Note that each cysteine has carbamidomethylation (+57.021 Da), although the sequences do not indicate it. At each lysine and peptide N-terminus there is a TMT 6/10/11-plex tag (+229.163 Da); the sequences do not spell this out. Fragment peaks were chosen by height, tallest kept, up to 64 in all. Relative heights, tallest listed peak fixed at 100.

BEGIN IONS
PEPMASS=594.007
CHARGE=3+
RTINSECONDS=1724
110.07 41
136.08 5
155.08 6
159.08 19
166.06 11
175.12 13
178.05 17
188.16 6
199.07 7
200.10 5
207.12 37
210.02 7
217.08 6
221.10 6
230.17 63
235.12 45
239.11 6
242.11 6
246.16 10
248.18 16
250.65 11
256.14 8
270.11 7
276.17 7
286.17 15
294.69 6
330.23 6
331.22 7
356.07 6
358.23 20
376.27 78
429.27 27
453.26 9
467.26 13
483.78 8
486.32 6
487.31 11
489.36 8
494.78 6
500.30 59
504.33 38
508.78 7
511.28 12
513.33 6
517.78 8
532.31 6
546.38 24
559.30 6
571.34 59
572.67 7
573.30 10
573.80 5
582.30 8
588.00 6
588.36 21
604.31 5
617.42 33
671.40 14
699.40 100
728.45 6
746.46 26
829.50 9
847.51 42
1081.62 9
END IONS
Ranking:
1. TGVPDGIM[Oxidation]QFIK, probability 0.65
2. LATTTTDTSSVPK, probability 0.05
3. something unlisted, probability 0.30
More than one sequence is compatible with the scan.
Precursor neutral mass: 1778.999 Da
Ions assigned for the leading candidate: 376.27: y1, 489.36: y2, 1081.62: y7, 331.22: b1, 487.31: b3, 588.00: precursor-H2O 3+, 230.17: whole tag

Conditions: The protein sample was treated with trypsin for digestion.